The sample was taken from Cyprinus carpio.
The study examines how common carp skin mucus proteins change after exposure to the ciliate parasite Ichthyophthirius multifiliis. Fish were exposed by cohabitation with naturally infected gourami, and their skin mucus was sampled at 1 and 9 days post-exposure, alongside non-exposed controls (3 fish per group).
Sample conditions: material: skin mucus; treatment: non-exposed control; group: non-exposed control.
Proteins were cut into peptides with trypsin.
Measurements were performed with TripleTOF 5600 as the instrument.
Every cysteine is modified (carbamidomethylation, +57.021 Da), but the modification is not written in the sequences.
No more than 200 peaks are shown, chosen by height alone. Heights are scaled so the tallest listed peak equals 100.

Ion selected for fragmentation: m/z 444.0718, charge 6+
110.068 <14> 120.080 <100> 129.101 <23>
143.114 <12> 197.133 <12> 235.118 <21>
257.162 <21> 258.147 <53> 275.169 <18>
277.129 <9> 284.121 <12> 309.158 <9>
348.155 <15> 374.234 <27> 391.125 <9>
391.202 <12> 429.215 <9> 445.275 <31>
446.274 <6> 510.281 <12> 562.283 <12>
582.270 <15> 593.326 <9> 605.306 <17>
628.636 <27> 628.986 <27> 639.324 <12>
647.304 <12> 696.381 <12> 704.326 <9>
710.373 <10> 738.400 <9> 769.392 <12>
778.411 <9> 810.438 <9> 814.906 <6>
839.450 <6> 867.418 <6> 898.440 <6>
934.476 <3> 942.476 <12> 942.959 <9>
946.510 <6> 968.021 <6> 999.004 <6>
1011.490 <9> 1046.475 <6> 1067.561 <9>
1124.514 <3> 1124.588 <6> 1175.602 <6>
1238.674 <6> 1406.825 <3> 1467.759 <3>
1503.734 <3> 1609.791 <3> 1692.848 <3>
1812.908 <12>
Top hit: KKM[+15.9949]NELGEEVKPHFEAIFAAVQK
Confidence in the match: high
Other contenders: -
Chemical formula: C120H191N31O35S
Calculated mass: 2658.3840 Da
Explained intensity: 46%
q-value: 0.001
Neutral mass: 2658.387 Da
Order taken from the database: M3-E5, L6-E15, F18-A20, Q22-K23
Annotation: 120.080 = Imm-F; 258.147 = y2-NH3; 628.636 = b16^3+; 374.234 = y3; 129.101 = b2^2+; 275.169 = y2; 348.155 = internal FEA; 110.068 = Imm-H; 1812.908 = b15; 647.304 = b5; 942.476 = b16^2+; 510.281 = internal KPHF; 391.125 = internal M[+15.9949]NE; 898.440 = b15-NH3^2+; 999.004 = b17^2+